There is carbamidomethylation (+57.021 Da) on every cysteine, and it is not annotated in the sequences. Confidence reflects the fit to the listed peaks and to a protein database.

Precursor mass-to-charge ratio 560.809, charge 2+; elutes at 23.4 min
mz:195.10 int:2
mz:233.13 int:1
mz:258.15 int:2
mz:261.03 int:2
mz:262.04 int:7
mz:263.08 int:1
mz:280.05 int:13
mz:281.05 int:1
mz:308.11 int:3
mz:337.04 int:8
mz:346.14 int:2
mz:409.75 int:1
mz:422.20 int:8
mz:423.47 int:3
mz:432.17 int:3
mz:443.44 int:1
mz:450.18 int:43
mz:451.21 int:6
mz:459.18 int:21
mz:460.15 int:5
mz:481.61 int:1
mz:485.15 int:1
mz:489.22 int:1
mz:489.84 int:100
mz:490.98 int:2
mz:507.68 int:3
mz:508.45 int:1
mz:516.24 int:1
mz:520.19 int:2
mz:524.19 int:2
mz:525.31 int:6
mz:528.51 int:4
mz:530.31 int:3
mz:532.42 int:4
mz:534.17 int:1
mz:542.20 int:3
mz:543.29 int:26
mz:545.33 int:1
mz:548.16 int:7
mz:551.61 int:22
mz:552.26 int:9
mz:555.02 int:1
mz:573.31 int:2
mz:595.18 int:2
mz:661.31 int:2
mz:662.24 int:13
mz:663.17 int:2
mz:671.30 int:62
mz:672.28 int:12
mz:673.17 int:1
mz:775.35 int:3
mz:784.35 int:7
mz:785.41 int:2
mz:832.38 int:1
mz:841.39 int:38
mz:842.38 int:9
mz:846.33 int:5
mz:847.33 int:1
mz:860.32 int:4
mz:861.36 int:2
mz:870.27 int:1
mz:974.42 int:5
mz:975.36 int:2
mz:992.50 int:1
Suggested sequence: AAHGIPDLAQK, probability 0.99
Molecular formula: C49H81N15O15; Calculated mass: 1119.6037 Da; Order not shown by the fragments: P6-D7
What each peak is:
489.84	y9^2
671.30	y6
450.18	b5
841.39	y8
551.61	parent-H2O^2
459.18	y4
662.24	b7
280.05	b3
672.28	y6 M+1
842.38	y8 M+1
337.04	b4
422.20	a5
784.35	y7
262.04	b3-H2O
451.21	b5 M+1
525.31	y10^2
460.15	y4 M+1
974.42	b10
846.33	b9
775.35	b8
432.17	b5-H2O
975.36	b10 M+1
663.17	b7 M+1
785.41	y7 M+1
847.33	b9 M+1

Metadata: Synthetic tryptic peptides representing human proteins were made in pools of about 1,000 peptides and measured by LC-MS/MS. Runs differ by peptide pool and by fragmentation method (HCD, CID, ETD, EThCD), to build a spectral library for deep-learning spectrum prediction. Conditions of this sample: run type: standard; material: synthetic tryptic peptide pool. Instrument: Orbitrap Fusion ETD; fragmentation: CID. The fragment scans are low resolution (about ±0.5 m/z). These are synthetic peptides, not a digest.